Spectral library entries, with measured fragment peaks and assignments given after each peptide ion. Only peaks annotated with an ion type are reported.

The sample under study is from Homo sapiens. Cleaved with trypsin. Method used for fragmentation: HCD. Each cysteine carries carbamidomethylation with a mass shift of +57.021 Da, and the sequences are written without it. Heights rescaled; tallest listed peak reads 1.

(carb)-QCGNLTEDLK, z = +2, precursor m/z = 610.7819
129.103[0.26] y1-18
130.086[0.17] y1-17
133.044[0.10] imm(C(cam))
144.077[0.41] a1
147.113[0.38] y1
172.072[1.00] b1
260.197[0.39] y2
315.075[0.09] b2-17
332.103[0.19] b2
346.125[0.09] int. TED
375.224[0.17] y3
459.209[0.04] int. LTED
486.142[0.05] b4-17
504.268[0.20] y4
599.230[0.09] b5-17
605.315[0.41] y5
718.403[0.22] y6
815.412[0.09] y7-17
872.444[0.08] y8-17
889.464[0.32] y8
1032.468[0.04] y9-17
1049.497[0.49] y9
Confidence: 99%